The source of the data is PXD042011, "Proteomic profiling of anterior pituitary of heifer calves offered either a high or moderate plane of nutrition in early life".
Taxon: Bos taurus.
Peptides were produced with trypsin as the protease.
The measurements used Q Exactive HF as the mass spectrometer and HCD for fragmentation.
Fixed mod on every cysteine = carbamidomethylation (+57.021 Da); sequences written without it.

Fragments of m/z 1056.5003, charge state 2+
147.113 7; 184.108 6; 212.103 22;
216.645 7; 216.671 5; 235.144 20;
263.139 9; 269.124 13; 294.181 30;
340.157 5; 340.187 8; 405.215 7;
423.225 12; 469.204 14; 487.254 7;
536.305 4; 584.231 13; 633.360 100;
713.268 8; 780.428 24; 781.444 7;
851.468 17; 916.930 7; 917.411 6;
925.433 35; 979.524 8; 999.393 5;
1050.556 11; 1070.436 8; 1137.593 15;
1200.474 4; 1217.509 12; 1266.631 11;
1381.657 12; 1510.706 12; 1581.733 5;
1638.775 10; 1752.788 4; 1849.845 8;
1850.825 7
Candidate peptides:
- VYPNGAEDESAQAFPLEFK: 99%
Modifications: none
Calculated monoisotopic mass: 2110.9848 Da
Precursor mass error: +0.6 ppm
Explained intensity: 86%
Bonds covered: 17 of 18
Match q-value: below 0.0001
Source protein: Pro-opiomelanocortin (POMC, P01190)
Protein positions: 153-171
Taxon: Bos taurus
Measured neutral mass: 2110.986 Da
Peak annotations: 147.113 -> y1, 184.108 -> internal PN-CO, 212.103 -> internal PN, 235.144 -> a2, 263.139 -> b2, 269.124 -> internal PNG, 294.181 -> y2, 340.187 -> internal PLE, 405.215 -> y3-H2O, 423.225 -> y3, 469.204 -> internal PNGAE, 487.254 -> internal FPLE, 536.305 -> y4, 584.231 -> internal PNGAED, 633.360 -> y5, 780.428 -> y6, 851.468 -> y7, 916.930 -> y17-NH3++, 925.433 -> y17++, 979.524 -> y8, 1050.556 -> y9, 1137.593 -> y10, 1266.631 -> y11, 1381.657 -> y12, 1510.706 -> y13, 1581.733 -> y14, 1638.775 -> y15, 1752.788 -> y16, 1849.845 -> y17